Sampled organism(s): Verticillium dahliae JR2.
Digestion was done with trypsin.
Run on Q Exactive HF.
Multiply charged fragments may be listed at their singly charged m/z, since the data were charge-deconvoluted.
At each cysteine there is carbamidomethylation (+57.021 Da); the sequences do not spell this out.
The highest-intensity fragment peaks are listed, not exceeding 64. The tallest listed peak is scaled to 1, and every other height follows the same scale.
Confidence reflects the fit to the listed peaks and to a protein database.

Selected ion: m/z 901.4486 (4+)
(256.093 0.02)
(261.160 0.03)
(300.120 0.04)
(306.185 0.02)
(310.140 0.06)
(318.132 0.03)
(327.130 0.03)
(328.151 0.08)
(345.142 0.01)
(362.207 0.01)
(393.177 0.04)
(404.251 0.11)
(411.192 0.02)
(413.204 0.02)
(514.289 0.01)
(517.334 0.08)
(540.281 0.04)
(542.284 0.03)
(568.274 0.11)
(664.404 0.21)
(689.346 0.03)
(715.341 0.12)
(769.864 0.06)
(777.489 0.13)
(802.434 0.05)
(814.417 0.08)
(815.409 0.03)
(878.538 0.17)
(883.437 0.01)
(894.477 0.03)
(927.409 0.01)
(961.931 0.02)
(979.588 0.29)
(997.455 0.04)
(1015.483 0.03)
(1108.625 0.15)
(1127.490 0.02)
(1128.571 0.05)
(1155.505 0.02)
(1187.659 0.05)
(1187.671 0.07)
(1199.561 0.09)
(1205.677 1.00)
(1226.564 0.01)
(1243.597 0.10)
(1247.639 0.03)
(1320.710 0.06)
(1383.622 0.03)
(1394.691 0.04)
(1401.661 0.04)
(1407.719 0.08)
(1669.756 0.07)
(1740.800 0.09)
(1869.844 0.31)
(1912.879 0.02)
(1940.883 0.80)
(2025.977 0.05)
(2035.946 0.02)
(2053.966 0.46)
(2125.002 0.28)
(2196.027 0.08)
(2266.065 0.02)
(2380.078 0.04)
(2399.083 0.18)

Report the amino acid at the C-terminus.
Lysine (K).

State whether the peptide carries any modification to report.
No, none.

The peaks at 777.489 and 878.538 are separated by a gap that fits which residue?
Peak-to-peak difference 101.049; matches threonine (T), residue mass 101.048.

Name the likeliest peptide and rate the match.
  DTTLHFVSNIDGTHMAEALAASDPETTLFLVASK, 0.99

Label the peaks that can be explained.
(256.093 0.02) [unknown]
(261.160 0.03) [internal-LF]
(300.120 0.04) [b3-H2O]
(306.185 0.02) [unknown]
(310.140 0.06) [internal-PET-H2O]
(318.132 0.03) [b3]
(327.130 0.03) [unknown]
(328.151 0.08) [internal-PET]
(345.142 0.01) [internal-AASD]
(362.207 0.01) [internal-TLF]
(393.177 0.04) [unknown]
(404.251 0.11) [y4]
(411.192 0.02) [unknown]
(413.204 0.02) [b4-H2O]
(514.289 0.01) [unknown]
(517.334 0.08) [y5]
(540.281 0.04) [a5]
(542.284 0.03) [internal-PETTL]
(568.274 0.11) [b5]
(664.404 0.21) [y6]
(689.346 0.03) [internal-PETTLF]
(715.341 0.12) [b6]
(769.864 0.06) [b14^2]
(777.489 0.13) [y7]
(802.434 0.05) [unknown]
(814.417 0.08) [b7]
(815.409 0.03) [unknown]
(878.538 0.17) [y8]
(883.437 0.01) [b8-H2O]
(894.477 0.03) [unknown]
(927.409 0.01) [unknown]
(961.931 0.02) [b18-H2O^2]
(979.588 0.29) [y9]
(997.455 0.04) [unknown]
(1015.483 0.03) [b9]
(1108.625 0.15) [y10]
(1127.490 0.02) [unknown]
(1128.571 0.05) [b10]
(1155.505 0.02) [unknown]
(1187.659 0.05) [unknown]
(1187.671 0.07) [y11-H2O]
(1199.561 0.09) [b23^2]
(1205.677 1.00) [y11]
(1226.564 0.01) [b11-NH3]
(1243.597 0.10) [b11]
(1247.639 0.03) [unknown]
(1320.710 0.06) [y12]
(1383.622 0.03) [unknown]
(1394.691 0.04) [unknown]
(1401.661 0.04) [b13]
(1407.719 0.08) [unknown]
(1669.756 0.07) [b15]
(1740.800 0.09) [b16]
(1869.844 0.31) [b17]
(1912.879 0.02) [a18]
(1940.883 0.80) [b18]
(2025.977 0.05) [a19]
(2035.946 0.02) [b19-H2O]
(2053.966 0.46) [b19]
(2125.002 0.28) [b20]
(2196.027 0.08) [b21]
(2266.065 0.02) [b22-NH3]
(2380.078 0.04) [b23-H2O]
(2399.083 0.18) [unknown]

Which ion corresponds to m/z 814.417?
The ion b7 gives the peak at m/z 814.417; it corresponds to the first 7 residues (DTTLHFV), charge 1+.

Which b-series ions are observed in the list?
b3, b5, b6, b7, b9, b10, b11, b13, b14, b15, b16, b17, b18, b19, b20, b21 and b23.

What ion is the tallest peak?
The peak at m/z 1205.677 belongs to y11, i.e. the last 11 residues (PETTLFLVASK), charge 1+.